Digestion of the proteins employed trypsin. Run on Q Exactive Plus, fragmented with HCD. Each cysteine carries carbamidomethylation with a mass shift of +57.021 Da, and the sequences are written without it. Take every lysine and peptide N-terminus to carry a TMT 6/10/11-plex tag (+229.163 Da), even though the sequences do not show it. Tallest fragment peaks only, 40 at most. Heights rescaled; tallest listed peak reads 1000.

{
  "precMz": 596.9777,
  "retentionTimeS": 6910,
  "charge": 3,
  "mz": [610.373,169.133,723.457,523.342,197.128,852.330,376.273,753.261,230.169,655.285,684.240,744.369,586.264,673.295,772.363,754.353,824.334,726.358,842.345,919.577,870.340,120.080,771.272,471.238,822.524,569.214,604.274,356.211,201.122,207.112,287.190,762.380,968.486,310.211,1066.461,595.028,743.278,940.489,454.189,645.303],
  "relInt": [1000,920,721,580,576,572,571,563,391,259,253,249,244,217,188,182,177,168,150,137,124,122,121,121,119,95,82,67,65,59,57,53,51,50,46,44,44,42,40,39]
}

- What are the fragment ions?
  * 376.273 = y1
* 523.342 = y2
* 610.373 = y3
* 723.457 = y4
* 822.524 = y5
* 919.577 = y6
* 287.190 = b1
* 454.189 = b2
* 569.214 = b3
* 684.240 = b4
* 771.272 = b5
* 870.340 = b6
* 1066.461 = b8
* 356.211 = b2-H3PO4
* 471.238 = b3-H3PO4
* 586.264 = b4-H3PO4
* 673.295 = b5-H3PO4
* 753.261 = b5-H2O
* 772.363 = b6-H3PO4
* 852.330 = b6-H2O
* 968.486 = b8-H3PO4
* 743.278 = a5
* 842.345 = a6
* 169.133 = int VP-CO
* 197.128 = int VP
* 201.122 = int IS
* 310.211 = int PVI
* 120.080 = imm(F)
* 230.169 = cleaved tag

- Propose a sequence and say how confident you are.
  GS[Phospho]DDSVPVISFK (confidence 99%)

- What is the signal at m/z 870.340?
  The ion b6 accounts for m/z 870.340: the first 6 residues (GSDDSV), charge 1+.

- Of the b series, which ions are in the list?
  b1, b2, b3, b4, b5, b6 and b8.